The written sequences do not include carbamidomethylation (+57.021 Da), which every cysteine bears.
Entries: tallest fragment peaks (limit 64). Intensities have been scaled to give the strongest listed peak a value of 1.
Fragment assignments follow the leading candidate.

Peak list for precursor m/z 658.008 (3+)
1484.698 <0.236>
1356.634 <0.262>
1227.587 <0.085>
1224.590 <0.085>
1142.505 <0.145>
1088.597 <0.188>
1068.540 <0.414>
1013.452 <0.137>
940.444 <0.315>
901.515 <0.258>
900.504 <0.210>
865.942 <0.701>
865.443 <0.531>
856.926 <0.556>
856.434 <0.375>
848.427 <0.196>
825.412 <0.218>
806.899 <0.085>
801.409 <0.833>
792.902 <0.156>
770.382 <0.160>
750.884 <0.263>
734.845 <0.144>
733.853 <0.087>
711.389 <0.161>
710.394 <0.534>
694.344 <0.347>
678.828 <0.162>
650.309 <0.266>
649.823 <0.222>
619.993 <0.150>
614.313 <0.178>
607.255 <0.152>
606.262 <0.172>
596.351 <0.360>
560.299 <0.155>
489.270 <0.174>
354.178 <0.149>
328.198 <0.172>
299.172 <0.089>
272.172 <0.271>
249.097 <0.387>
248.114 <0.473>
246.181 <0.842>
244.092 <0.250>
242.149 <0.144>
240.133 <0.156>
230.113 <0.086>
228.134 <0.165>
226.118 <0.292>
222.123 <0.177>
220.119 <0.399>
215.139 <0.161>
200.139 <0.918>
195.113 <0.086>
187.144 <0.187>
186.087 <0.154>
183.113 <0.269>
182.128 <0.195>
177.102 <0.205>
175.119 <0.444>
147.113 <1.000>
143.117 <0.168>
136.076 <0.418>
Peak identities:
147.11,y1
177.10,b3-H2O²⁺
226.12,b2-NH3
246.18,y2
299.17,internal-LAN
328.20,y6-H2O²⁺
354.18,b3-NH3
489.27,y4
560.30,y5
619.99,y16³⁺
650.31,b11²⁺
694.34,y12²⁺
750.88,y13²⁺
792.90,y14-NH3²⁺
801.41,y14²⁺
856.43,y15-H2O²⁺
856.93,y15-NH3²⁺
865.44,y15²⁺
865.94,y15²⁺ isotope
940.44,b8-NH3
Likeliest peptide: (carb)-AKQTLENERGELANEVK (high, 99%)
Modified residues: carbamylation on the N-terminus
Calculated mass: 1971.0021 Da
Matched intensity: 42%
Bond coverage: 10 of 16
From protein: Myosin-9 (MYH9, P35579)
Species: Homo sapiens
Precursor neutral mass: 1971.002 Da
Residues whose order the peaks leave open: E6-E11, N14-E15

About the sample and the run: Sample origin: Homo sapiens. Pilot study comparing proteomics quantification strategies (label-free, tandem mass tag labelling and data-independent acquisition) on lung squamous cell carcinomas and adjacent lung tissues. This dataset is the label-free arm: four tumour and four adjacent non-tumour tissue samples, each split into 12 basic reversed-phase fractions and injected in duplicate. Sample conditions: material: lung tissue; clinical group: lung squamous cell carcinoma tumor; method: label-free LC-MS/MS, Q Exactive, basic reversed-phase fractionation; fraction: bRPLC fraction 01. Cleavage enzyme: trypsin. Which fragmentation method? HCD.